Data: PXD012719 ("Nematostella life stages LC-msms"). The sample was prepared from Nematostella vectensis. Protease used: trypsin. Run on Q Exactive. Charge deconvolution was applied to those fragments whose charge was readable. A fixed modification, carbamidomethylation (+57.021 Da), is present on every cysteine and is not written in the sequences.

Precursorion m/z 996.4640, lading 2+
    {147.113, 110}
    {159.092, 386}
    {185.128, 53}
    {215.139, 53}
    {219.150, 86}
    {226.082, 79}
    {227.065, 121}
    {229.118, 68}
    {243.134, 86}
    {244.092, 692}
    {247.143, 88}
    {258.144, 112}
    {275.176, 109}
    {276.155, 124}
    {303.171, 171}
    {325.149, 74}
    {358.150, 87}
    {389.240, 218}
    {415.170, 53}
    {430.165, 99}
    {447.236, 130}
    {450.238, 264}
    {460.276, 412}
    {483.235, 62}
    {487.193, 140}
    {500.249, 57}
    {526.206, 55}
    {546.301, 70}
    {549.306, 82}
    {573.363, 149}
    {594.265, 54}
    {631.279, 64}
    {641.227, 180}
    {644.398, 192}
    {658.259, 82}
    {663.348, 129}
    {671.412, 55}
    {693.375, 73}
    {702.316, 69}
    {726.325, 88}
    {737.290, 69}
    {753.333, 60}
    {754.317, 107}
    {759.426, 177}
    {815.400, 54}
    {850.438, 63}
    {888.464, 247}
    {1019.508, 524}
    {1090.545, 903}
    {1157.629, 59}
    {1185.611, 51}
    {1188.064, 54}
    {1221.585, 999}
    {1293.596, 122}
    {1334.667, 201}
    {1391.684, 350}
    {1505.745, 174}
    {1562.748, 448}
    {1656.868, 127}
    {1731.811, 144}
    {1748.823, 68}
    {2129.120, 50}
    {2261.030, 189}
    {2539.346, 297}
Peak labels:
y1	147.113
y2	276.155
y3	389.240
y4	460.276
y5	573.363
y6	644.398
y7	759.426
y8	888.464
y9	1019.508
y10	1090.545
y11	1221.585
y12	1334.667
y13	1391.684
y14	1505.745
y15	1562.748
y16	1748.823
b2	244.092
b4	487.193
b6	658.259
y2-H2O	258.144
y16-NH3	1731.811
b2-H2O	226.082
b2-NH3	227.065
b6-NH3	641.227
b7-H2O	753.333
b7-NH3	754.317
internal AL	185.128
internal LE-CO	215.139
internal LE	243.134
internal WGN	358.150
internal WGNG	415.170
immonium W	159.092
Best candidate: DQWGNGLMAMEDALALEK
How sure: confident
Chemical formula: C85H134N22O29S2 | Error: +0.3 ppm | Matched intensity: 72% | Backbone bonds with an ion: 16 of 17 | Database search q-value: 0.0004 | Organism: Nematostella vectensis | Precursor neutral mass: 1990.913 Da